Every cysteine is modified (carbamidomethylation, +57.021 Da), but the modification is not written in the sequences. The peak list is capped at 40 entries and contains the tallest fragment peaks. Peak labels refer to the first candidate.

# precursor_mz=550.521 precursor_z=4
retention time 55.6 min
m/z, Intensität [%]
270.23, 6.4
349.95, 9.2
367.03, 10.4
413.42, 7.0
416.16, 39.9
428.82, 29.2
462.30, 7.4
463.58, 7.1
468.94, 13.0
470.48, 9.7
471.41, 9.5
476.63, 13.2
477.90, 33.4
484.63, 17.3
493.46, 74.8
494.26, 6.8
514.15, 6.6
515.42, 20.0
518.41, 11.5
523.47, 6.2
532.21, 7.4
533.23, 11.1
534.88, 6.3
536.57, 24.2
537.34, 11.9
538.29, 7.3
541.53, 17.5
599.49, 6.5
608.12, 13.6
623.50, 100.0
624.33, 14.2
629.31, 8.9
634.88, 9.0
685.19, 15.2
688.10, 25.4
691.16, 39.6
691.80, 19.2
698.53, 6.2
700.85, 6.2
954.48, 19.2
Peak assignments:
y(3) +WTR	462.30
y(5) +VH	698.53
y(5)^2	349.95
y(7)^2 +SA	428.82
y(8)^2 +E	493.46
y(9)^3 +L	367.03
y(10)^2 +F	623.50
y(10)^3	416.16
y(11)^2 +E	688.10
y(17)^3	691.16
b(8)^2	413.42
b(9) +E	954.48
b(9)^2	477.90
b(11)^2 +FL	608.12
b(9)-18^2	468.94
Call: GAPHLYDAEFLESAVHWTR (high)
PTMs: none
Bond coverage: 8 of 18
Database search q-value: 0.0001
Source protein: Uncharacterized protein (Tb10.70.7650, Q38CI0)
Protein positions: 113-131
Species: Trypanosoma brucei
Precursor neutral mass: 2198.055 Da

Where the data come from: The sample was sourced from Trypanosoma brucei brucei TREU927. Recorded for this sample: strain: TREU927; material: affinity-purified mitoribosomal small subunit assembly intermediate. The digest was prepared with trypsin. What were the spectra measured on? LTQ Orbitrap Elite. MS2 resolution: low (0.5 m/z tolerance).